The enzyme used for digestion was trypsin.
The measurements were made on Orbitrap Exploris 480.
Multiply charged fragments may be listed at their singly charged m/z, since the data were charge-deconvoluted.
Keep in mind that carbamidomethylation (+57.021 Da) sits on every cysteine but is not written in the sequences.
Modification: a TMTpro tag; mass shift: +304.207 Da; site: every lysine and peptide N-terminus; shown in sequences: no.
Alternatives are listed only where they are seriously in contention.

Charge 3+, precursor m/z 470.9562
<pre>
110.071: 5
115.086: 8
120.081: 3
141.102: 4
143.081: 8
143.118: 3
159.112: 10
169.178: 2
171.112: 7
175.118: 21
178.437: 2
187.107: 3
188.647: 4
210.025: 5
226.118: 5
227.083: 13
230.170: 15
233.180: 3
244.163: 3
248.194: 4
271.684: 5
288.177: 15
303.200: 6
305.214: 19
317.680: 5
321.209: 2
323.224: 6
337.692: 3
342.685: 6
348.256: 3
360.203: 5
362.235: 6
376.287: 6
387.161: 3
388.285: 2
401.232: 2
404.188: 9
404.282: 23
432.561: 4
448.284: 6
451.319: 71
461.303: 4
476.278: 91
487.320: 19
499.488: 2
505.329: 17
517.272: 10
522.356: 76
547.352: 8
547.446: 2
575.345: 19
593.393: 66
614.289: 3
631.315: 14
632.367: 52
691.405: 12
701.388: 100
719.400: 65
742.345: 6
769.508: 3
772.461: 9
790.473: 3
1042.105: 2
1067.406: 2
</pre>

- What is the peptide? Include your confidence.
  GNVGSVAAK - confident, 99%

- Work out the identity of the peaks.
  451.319,y1
522.356,y2
593.393,y3
362.235,b1
476.278,b2
575.345,b3
632.367,b4
719.400,b5
505.329,y2-NH3
701.388,b5-H2O
448.284,a2
547.352,a3
691.405,a5
115.086,int(AA-CO)
143.081,int(AA)
143.118,int(VA-CO)
159.112,int(SV-CO)
171.112,int(VA)
187.107,int(SV)
305.214,intact tag

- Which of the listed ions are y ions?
  y1, y2 and y3.

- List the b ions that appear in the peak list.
  b1, b2, b3, b4 and b5.

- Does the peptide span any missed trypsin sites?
  Missed sites: 0.

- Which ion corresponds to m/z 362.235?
  m/z 362.235 corresponds to b1, i.e. the first residue (G), charge 1+.